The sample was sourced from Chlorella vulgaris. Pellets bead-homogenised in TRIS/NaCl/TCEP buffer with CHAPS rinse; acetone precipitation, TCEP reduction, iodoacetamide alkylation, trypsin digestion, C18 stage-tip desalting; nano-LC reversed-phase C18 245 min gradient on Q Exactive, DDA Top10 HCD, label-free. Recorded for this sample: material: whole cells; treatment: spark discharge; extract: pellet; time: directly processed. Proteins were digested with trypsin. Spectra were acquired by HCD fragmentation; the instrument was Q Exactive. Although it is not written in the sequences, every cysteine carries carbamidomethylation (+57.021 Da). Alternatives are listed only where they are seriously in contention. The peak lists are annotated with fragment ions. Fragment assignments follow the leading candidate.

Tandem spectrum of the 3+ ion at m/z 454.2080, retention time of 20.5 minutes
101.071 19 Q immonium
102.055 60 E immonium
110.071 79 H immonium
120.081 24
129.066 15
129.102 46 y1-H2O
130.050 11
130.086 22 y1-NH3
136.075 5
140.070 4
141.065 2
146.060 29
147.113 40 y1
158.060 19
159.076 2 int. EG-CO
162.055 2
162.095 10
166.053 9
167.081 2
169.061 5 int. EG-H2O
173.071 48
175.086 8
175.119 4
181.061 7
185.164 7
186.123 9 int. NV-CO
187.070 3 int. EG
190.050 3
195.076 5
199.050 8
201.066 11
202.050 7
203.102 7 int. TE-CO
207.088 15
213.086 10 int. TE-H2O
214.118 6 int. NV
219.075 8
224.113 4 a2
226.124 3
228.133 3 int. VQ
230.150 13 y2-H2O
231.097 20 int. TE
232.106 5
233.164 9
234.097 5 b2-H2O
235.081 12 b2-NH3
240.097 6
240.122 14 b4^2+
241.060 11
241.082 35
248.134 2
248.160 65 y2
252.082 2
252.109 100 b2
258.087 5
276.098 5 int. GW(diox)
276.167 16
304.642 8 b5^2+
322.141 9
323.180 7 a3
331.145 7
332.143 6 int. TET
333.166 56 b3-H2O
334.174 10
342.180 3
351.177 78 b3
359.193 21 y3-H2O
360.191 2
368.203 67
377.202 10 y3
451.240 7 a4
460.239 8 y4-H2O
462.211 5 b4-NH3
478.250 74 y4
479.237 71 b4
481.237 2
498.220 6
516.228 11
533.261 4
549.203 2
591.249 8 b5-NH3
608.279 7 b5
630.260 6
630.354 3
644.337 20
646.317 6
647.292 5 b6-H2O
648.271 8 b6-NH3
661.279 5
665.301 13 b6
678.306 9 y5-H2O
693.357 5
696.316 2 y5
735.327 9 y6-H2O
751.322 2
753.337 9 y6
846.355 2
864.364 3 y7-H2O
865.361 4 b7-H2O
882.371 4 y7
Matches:
* HNVQEGW(diox)TETK (highly likely)
Mods: dioxidation on W7; Chemical formula: C57H85N17O22; Precursor mass error: -2.4 ppm; Matched intensity: 65%; Bonds covered: 9 of 10; Measured neutral mass: 1359.602 Da